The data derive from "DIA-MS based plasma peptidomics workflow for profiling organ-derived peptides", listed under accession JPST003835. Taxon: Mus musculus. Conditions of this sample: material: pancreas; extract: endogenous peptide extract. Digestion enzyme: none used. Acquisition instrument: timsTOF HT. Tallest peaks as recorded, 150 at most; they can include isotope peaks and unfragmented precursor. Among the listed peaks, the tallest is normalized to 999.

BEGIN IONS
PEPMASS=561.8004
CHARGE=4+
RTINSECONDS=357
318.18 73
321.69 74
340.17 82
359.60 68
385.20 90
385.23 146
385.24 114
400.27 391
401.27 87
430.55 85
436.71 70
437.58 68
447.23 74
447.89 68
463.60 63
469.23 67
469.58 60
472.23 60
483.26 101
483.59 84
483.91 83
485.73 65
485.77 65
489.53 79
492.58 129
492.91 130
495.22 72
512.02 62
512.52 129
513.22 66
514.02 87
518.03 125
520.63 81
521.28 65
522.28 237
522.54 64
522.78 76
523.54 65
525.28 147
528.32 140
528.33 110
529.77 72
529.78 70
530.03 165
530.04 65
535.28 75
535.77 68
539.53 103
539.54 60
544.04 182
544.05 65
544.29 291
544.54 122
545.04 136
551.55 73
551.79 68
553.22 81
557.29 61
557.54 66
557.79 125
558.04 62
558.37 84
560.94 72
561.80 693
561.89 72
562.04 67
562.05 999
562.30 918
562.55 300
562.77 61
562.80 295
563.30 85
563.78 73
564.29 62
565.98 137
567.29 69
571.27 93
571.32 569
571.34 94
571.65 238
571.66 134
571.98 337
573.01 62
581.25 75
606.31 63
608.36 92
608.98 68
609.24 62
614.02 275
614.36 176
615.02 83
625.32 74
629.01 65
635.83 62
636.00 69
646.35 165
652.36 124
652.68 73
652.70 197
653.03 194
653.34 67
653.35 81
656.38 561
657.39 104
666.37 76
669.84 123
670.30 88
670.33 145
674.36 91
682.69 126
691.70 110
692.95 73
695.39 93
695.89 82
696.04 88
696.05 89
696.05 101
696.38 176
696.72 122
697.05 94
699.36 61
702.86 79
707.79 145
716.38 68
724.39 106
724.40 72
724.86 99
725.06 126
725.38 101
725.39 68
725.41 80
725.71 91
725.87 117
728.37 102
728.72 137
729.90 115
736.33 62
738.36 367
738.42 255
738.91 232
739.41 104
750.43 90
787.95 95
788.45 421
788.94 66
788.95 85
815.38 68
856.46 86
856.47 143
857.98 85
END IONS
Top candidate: ASMDKHVSPRTQHIQQPRK (prob. 99%)
Formula: C94H158N34O28S
Source protein: Death-associated protein 1 (Dap, Q91XC8)
Species: Mus musculus
Measured neutral mass: 2243.172 Da
Annotation:
562.05	precursor++++ 13C
562.30	precursor++++ 13C2
561.80	precursor++++
571.32	y14+++
656.38	y5
400.27	y3
738.36	b13++
571.98	y14+++ 13C2
562.55	precursor++++ 13C3
614.02	y15+++
738.42	y12++
571.65	y14+++ 13C
522.28	y17++++
738.91	y12++ 13C
652.70	y16+++ 13C
614.36	y15+++ 13C
696.38	y17+++ 13C
670.33	b12++ 13C
856.47	y14++
528.32	y4
571.66	y14+++ 13C
492.58	b13+++
725.06	y18+++
557.79	precursor-NH3++++ 13C
652.36	y16+++
669.84	b12++
696.72	y17+++ 13C2
729.90	y12-NH3++
385.24	y6++
657.39	y5 13C
739.41	y12++ 13C2
787.95	y13++
697.05	y17+++ 13C3
696.05	y17+++
670.30	b6
401.27	y3 13C
489.53	y16++++
725.39	y18+++ 13C
557.54	precursor-NH3++++
522.54	y17++++ 13C
463.60	y11+++
558.04	precursor-NH3++++ 13C2
557.29	precursor-H2O++++